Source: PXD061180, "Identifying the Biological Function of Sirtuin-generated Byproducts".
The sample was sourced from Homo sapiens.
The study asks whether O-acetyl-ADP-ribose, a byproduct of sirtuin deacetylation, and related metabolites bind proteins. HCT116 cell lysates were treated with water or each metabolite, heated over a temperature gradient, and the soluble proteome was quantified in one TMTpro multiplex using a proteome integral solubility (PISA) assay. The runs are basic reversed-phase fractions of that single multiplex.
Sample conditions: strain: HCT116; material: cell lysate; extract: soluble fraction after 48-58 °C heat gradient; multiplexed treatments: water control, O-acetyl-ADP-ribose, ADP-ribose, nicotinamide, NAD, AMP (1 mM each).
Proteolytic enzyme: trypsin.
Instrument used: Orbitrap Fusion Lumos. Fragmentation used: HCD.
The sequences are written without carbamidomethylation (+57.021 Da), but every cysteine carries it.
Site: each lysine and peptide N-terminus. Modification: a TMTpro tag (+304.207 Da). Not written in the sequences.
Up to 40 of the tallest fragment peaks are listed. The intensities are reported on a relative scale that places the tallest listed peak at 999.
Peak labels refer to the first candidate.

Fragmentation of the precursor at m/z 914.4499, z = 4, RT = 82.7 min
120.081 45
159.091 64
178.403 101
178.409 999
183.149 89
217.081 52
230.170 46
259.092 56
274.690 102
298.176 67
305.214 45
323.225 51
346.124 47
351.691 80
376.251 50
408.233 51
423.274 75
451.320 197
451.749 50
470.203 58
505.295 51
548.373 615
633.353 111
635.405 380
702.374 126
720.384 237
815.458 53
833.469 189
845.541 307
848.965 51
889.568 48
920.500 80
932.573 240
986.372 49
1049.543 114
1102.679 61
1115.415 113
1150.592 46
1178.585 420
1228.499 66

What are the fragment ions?
451.320 y1, 548.373 y2, 274.690 y2^2, 635.405 y3, 845.541 y5, 423.274 y5^2, 932.573 y6, 1102.679 y8, 376.251 b1, 505.295 b2, 633.353 b3, 720.384 b4, 833.469 b5, 920.500 b6, 1049.543 b7, 1178.585 b8, 702.374 b4-H2O, 815.458 b5-H2O, 1150.592 a8, 217.081 int(SE), 259.092 int(EE), 298.176 int(ISP), 346.124 int(SEE), 470.203 int(EPGW), 159.091 W immonium, 305.214 cleaved tag

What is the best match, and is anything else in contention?
AEQSISEEPGWEEEEEELM[Oxidation]GISPISPK
Certainty: almost certain

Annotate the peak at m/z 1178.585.
m/z: 1178.585 | Ion: b8 | Description: the first 8 residues (AEQSISEE), charge 1+

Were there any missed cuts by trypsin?
Zero missed sites.